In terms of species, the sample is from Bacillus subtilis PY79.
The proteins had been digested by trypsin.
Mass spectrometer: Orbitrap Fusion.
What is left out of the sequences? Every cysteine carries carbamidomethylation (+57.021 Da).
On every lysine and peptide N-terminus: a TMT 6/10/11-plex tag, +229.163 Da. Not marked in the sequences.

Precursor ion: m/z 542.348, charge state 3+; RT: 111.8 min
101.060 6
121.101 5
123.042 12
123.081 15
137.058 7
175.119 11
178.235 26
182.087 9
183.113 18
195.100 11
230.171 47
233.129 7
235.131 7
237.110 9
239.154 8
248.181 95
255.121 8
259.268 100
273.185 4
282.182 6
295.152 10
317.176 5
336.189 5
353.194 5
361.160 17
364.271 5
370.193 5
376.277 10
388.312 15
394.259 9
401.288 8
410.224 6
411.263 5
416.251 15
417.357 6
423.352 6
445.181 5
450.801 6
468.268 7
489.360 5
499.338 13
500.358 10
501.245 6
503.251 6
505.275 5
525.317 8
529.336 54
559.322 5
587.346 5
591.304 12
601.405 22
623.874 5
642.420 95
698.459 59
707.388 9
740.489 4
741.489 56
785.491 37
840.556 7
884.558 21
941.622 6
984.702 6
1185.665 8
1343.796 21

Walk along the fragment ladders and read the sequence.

The precursor's neutral mass is 1624.022 Da, given m/z 542.348 and charge 3+.

y series, read from the C-terminus, starting from water plus a proton (19.018):
y1 175.119: +156.101 = R
y3 401.288: +226.169 = a gap consistent with L/I + L/I
y4 500.358: +99.070 = V
y5 601.405: +101.047 = T
y6 698.459: +97.054 = P
y7 785.491: +87.032 = S
y8 884.558: +99.067 = V
MH+ minus the last y ion: 740.47 = a gap of unknown composition

We read the b series from the N-terminus, starting from a proton (1.007):
b1 416.251: +415.244 = W with the terminal +229.16
b2 529.336: +113.085 = L/I
b3 642.420: +113.084 = L/I
b4 741.489: +99.069 = V
b5 840.556: +99.067 = V

That gives WLLVVSPTV{226.169}R; these steps do not settle the rest. Read L as L or I.

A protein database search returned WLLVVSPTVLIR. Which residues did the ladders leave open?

LI accounts for the 226.169 gap (calc. 226.168).
The peptide's calculated mass is 1624.028 Da.

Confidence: 99%
Fragment matches: 642.420 -> b3, 698.459 -> y6, 741.489 -> b4, 529.336 -> b2, 230.171 -> tag ion, 785.491 -> y7, 601.405 -> y5, 884.558 -> y8, 416.251 -> b1, 175.119 -> y1, 500.358 -> y4, 401.288 -> y3, 840.556 -> b5, 411.263 -> internal-PTVL